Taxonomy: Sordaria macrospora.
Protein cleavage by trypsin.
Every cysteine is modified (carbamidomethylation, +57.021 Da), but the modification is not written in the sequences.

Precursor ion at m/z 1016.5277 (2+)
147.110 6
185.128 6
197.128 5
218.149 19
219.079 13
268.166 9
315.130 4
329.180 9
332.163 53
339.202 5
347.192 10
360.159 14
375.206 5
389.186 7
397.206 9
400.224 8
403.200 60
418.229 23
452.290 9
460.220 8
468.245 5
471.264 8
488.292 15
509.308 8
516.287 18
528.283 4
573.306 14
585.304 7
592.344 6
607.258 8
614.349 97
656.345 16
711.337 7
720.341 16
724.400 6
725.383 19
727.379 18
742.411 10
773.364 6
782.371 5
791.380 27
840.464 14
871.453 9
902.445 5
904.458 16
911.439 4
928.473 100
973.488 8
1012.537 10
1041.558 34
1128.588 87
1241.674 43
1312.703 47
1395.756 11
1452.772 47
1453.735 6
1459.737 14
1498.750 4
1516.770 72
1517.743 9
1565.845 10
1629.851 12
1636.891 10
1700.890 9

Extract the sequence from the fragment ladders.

Converting the precursor at m/z 1016.5277 (2+) to neutral mass gives 2031.041 Da.

Beginning at water plus a proton (19.018), read the y ions from the C-terminus:
y2 218.149: +199.131 = possibly A + K
y3 347.192: +129.043 = E
y4 418.229: +71.037 = A
y6 614.349: +196.120 = possibly P + V
y7 742.411: +128.062 = Q
y8 871.453: +129.042 = E
y9 928.473: +57.020 = G
y10 1041.558: +113.085 = L/I
y11 1128.588: +87.030 = S
y12 1241.674: +113.086 = L/I
y13 1312.703: +71.029 = A
y14 1459.737: +147.034 = M(+15.99)
y15 1516.770: +57.033 = G
y16 1629.851: +113.081 = L/I
y17 1700.890: +71.039 = A
Final y -> MH+: 331.16 = an unresolved gap

b series, read from the N-terminus, starting from a proton (1.007):
b2 185.128: +184.121 = possibly A + L/I
b3 332.163: +147.035 = M(+15.99)
b4 403.200: +71.037 = A
b5 516.287: +113.087 = L/I
b6 573.306: +57.019 = G
b7 720.341: +147.035 = M(+15.99)
b8 791.380: +71.039 = A
b9 904.458: +113.078 = L/I

What the steps support is <184.121>M[Oxidation]ALGM[Oxidation]ALSLGEQ<196.120>AE<199.131>; they leave the rest open. Read L as L or I.

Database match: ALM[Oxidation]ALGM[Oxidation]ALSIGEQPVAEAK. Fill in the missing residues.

- AL: calculated 184.121, observed 184.121
- PV: calculated 196.121, observed 196.120
- AK: calculated 199.132, observed 199.131
Its calculated mass is 2031.038 Da, and the precursor gives 2031.041.

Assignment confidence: 99%
Fragment assignments: y2+ (218.149), y3+ (347.192), y4+ (418.229), y6+ (614.349), y7+ (742.411), y8+ (871.453), y9+ (928.473), y10+ (1041.558), y11+ (1128.588), y12+ (1241.674), y13+ (1312.703), y14+ (1459.737), y15+ (1516.770), y16+ (1629.851), y17+ (1700.890), b2+ (185.128), b3+ (332.163), b4+ (403.200), b5+ (516.287), b6+ (573.306), b7+ (720.341), b8+ (791.380), b9+ (904.458), y3-H2O+ (329.180), y7-H2O+ (724.400), y7-NH3+ (725.383), y9-NH3+ (911.439), y15-CH4SO+ (1452.772), y16-CH4SO+ (1565.845), y17-CH4SO+ (1636.891), b3-CH4SO+ (268.166), b4-CH4SO+ (339.202), b6-CH4SO+ (509.308), b7-CH4SO+ (656.345), b8-CH4SO+ (727.379), b8-H2O+ (773.364), b9-CH4SO+ (840.464), b10-H2O+ (973.488), a4+ (375.206), a5+ (488.292), int. PV (197.128), int. M[Oxidation]A (219.079), int. GEQ (315.130), int. M[Oxidation]ALG (389.186), int. PVAE (397.206), int. PVAEA (468.245)